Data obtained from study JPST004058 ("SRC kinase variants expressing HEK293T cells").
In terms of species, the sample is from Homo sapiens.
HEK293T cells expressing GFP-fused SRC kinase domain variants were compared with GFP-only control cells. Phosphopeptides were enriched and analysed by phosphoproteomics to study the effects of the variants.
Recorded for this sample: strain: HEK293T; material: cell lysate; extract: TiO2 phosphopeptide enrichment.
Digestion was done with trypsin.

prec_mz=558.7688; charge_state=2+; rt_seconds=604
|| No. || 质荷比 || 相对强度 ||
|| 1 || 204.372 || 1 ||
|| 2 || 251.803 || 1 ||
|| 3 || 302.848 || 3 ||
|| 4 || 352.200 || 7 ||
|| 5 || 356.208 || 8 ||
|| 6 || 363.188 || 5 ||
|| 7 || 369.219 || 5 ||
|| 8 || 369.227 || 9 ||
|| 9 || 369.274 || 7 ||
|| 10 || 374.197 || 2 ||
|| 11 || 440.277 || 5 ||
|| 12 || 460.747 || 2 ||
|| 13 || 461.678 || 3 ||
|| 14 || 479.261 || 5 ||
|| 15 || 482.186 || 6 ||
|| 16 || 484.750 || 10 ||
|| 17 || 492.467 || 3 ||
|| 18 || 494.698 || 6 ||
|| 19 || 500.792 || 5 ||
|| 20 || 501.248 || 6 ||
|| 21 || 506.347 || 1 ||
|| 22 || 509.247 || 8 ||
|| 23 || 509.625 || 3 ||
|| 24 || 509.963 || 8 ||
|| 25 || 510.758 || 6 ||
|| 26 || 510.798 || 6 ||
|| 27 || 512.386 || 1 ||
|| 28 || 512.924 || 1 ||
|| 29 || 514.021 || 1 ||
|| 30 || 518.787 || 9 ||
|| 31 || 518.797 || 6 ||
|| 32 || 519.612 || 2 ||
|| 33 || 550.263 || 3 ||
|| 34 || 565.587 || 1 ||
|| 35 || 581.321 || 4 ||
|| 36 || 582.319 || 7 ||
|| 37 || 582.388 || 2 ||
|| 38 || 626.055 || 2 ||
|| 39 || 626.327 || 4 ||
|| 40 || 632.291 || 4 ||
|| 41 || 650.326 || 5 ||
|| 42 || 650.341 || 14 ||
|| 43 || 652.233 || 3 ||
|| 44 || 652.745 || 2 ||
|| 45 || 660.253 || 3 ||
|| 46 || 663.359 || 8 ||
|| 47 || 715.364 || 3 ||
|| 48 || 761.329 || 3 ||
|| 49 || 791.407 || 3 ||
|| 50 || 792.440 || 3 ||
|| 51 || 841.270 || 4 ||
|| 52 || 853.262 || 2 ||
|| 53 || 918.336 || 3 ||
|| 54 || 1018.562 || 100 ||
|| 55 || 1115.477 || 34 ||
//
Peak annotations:
| m/z | ion |
|---|---|
| 352.200 | y3-NH3 |
| 356.208 | b3 |
| 369.227 | y3 |
| 374.197 | b7-H3PO4(2+) |
| 550.263 | precursor-NH3(2+) |
| 581.321 | b5 |
| 650.341 | b6-H3PO4 |
| 663.359 | y6-H3PO4 |
| 761.329 | y6 |
| 791.407 | y7-H3PO4 |
First choice: ARQPQS[+79.9663]PPR, probability 0.99
Formula: C43H74N17O16P | Precursor mass error: -0.6 ppm | Cleavages seen: 3 of 8 | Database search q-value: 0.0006 | Protein match: Pericentrin (PCNT, O95613) | Organism: Homo sapiens | Measured neutral mass: 1115.523 Da